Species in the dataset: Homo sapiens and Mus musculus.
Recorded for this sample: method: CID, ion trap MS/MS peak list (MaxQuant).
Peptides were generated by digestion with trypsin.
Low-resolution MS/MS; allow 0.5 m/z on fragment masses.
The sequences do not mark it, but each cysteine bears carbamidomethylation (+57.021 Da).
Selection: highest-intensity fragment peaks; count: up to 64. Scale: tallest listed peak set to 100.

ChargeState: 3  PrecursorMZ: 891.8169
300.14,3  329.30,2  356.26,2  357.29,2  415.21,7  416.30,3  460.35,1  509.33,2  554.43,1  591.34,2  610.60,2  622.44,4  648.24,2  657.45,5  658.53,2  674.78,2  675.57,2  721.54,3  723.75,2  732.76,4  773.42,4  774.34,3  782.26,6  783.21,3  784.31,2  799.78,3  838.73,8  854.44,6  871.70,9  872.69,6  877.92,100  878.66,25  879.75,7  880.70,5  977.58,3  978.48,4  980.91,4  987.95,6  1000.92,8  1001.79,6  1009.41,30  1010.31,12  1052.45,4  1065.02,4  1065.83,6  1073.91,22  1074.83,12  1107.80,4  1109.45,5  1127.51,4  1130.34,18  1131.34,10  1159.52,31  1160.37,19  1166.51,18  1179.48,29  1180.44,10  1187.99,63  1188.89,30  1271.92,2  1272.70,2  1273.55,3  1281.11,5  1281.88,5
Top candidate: IWDLEGK[+43.0058]IIVDELKQEVISTSSK, probability 85%
Modified residues: carbamylation on K7; Molecular formula: C119H197N29O40; Monoisotopic mass: 2672.4273 Da; Matched intensity: 27%; Cleavages seen: 8 of 22; Species: Homo sapiens
Matched peaks:
y21^2: 1187.99
y18^2: 1009.41
y19^2: 1073.91
y20^2: 1130.34
y15^2: 838.73
b3: 415.21
b5: 657.45
y9: 978.48
y6: 622.44
b2: 300.14
y7: 721.54
b5 isotope: 658.53